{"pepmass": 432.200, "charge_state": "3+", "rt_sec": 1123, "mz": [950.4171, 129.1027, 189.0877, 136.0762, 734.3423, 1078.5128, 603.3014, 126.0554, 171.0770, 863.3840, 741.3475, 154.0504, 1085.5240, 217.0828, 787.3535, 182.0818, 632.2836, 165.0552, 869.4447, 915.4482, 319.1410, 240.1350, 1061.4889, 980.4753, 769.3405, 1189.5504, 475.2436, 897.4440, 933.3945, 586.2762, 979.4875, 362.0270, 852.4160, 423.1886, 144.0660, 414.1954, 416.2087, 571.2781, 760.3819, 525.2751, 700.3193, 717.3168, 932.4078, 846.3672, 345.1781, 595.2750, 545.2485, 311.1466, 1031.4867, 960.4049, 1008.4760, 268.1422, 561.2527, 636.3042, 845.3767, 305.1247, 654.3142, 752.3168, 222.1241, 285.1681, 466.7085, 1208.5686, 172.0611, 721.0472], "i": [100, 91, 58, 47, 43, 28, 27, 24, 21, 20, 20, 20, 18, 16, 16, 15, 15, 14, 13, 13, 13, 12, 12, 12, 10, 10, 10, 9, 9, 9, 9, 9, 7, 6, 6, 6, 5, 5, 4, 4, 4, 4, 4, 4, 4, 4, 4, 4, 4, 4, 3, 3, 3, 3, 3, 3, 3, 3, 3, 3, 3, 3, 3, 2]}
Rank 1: SEKSEMQRHY (prob. 99%)
Formula: C53H83N17O19S; Theoretical neutral mass: 1293.5772 Da; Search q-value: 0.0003; Protein match: TLE family member 5 (TLE5, Q08117); Taxon: Homo sapiens; Precursor neutral mass: 1293.578 Da; Order not fixed by the main ion series: S1-E2
Interpreted peaks: 950.4171 [y7]; 189.0877 [a2]; 136.0762 [imm. Y]; 734.3423 [y5]; 1078.5128 [y8]; 603.3014 [y4]; 863.3840 [y6]; 217.0828 [b2]; 182.0818 [y1]; 319.1410 [y2]; 1061.4889 [y8-NH3]; 1189.5504 [y9-H2O]; 475.2436 [y3]; 933.3945 [y7-NH3]; 586.2762 [y4-NH3]; 423.1886 [y6-H2O²⁺]; 414.1954 [b4-H2O]; 416.2087 [MQR internal]; 717.3168 [y5-NH3]; 932.4078 [y7-H2O]; 345.1781 [b3]; 595.2750 [y9-H2O²⁺]; 545.2485 [EMQR internal]; 561.2527 [b5]; 845.3767 [y6-H2O]; 285.1681 [QR internal]; 466.7085 [y7-H2O²⁺]

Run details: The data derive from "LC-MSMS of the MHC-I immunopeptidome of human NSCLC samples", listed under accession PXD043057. The sample comes from Homo sapiens. The sample: material: lung tumor tissue; clinical group: non-small cell lung carcinoma; extract: MHC class I immunoprecipitation (W6/32), eluted peptides. Protease treatment was omitted before the peptides were measured. Tandem mass spectra were obtained on orbitrap.